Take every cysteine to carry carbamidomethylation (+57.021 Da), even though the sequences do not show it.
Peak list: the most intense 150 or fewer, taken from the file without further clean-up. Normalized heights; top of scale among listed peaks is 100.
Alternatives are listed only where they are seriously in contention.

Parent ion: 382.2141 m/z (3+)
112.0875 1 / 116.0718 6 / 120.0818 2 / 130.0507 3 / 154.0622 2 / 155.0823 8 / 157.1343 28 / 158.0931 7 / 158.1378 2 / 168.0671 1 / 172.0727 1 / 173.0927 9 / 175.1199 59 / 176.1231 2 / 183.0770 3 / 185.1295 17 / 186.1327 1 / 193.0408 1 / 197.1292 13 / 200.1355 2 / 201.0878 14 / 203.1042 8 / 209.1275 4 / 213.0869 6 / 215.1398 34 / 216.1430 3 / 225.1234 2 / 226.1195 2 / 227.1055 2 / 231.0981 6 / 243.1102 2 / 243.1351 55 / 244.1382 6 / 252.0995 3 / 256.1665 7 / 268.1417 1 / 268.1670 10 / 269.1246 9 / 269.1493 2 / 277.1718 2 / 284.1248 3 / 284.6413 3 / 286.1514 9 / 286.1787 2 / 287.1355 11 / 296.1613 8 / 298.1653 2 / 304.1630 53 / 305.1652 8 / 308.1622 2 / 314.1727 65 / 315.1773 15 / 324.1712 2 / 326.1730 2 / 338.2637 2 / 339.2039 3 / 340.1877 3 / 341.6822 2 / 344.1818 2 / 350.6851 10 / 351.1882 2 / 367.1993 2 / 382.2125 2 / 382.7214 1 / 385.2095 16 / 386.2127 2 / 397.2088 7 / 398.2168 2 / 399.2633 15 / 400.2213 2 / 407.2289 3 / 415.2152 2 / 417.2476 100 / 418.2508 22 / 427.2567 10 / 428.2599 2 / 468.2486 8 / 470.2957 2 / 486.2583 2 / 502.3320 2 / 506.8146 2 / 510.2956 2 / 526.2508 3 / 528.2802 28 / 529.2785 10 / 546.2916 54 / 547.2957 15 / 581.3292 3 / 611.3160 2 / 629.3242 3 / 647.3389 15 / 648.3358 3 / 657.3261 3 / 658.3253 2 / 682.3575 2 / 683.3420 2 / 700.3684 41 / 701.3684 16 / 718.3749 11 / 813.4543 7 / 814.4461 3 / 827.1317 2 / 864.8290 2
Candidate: LEAIATEIER
ID confidence: 0.99
Chemical formula: C49H85N13O18 | Precursor error: +6.0 ppm | Intensity explained: 86% | Backbone bonds with an ion: 8 of 9 | Taxon: Homo sapiens
Explained peaks: y1 = 175.1199 | y2 = 304.1630 | y3 = 417.2476 | y3(2+) = 209.1275 | y4 = 546.2916 | y5 = 647.3389 | y5(2+) = 324.1712 | y6 = 718.3749 | b2 = 243.1351 | b3 = 314.1727 | b4 = 427.2567 | y1-NH3 = 158.0931 | y2-H2O = 286.1514 | y2-NH3 = 287.1355 | y3-NH3 = 400.2213 | y4-H2O = 528.2802 | y5-H2O = 629.3242 | y6-H2O = 700.3684 | y6-H2O(2+) = 350.6851 | y7-H2O = 813.4543 | y7-H2O(2+) = 407.2289 | b2-H2O = 225.1234 | b3-H2O = 296.1613 | b6-H2O = 581.3292 | a2 = 215.1398 | a3 = 286.1787 | a4 = 399.2633 | precursor(3+) = 382.2125 | internal AT-H2O = 155.0823 | internal AI-CO = 157.1343 | internal AT = 173.0927 | internal EA-H2O = 183.0770 | internal AI = 185.1295 | internal EA = 201.0878 | internal TE-CO = 203.1042 | internal TE-H2O = 213.0869 | internal TE = 231.0981 | internal AIA = 256.1665 | internal TEI-H2O = 326.1730 | internal TEI = 344.1818 | internal EAIA = 385.2095 | immonium R-NH3 = 112.0875 | internal AI-CO M+1 = 158.1378 | y1 M+1 = 176.1231 | internal AI M+1 = 186.1327 | a2 M+1 = 216.1430 | b2 M+1 = 244.1382 | y2 M+1 = 305.1652 | b3 M+1 = 315.1773 | y6-H2O(2+) M+1 = 351.1882 | internal EAIA M+1 = 386.2127 | y3 M+1 = 418.2508 | b4 M+1 = 428.2599 | y4-H2O M+1 = 529.2785 | y4 M+1 = 547.2957 | y6-H2O M+1 = 701.3684

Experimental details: The sample was prepared from Homo sapiens. Proteins were subjected to digestion with trypsin. How were the ions fragmented? By HCD.